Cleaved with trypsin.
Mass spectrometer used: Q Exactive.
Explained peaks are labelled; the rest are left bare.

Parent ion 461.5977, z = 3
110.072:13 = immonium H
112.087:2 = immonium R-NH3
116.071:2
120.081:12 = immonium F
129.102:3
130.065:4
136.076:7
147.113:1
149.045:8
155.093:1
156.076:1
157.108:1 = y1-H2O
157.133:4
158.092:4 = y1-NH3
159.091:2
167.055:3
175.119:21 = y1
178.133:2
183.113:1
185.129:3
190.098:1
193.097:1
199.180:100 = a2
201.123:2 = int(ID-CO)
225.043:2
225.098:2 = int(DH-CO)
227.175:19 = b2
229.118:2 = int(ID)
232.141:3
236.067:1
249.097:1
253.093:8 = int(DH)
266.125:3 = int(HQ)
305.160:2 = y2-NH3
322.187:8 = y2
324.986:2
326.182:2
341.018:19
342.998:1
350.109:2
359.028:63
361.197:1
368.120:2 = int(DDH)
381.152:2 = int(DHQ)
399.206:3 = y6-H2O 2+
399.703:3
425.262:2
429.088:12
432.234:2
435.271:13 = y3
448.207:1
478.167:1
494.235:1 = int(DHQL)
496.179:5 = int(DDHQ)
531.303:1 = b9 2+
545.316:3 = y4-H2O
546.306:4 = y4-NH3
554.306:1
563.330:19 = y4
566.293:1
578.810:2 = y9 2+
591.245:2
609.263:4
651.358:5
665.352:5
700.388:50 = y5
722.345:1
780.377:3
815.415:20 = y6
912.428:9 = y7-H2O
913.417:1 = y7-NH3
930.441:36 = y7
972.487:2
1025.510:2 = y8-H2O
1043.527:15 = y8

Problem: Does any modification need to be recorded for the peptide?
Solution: No, nothing to report.

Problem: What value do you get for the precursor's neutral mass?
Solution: 1381.771 Da, calculated as (m/z − 1.00728) × 3.

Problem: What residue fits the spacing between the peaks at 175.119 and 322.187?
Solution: Delta = 147.068; match: phenylalanine (F) (residue mass 147.068).

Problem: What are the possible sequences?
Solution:
#1 IIIIDDHQLFR [almost certain, 99%]

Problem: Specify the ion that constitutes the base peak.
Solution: What appears at m/z 199.180 is a2, namely the first 2 residues (II), charge 1+, minus CO.

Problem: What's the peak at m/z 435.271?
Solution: At m/z 435.271: y3, corresponding to the last 3 residues (LFR), charge 1+.

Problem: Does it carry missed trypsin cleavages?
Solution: Count: 0.

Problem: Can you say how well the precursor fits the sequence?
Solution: We calculate m/z 461.5979, so the error is -0.4 ppm.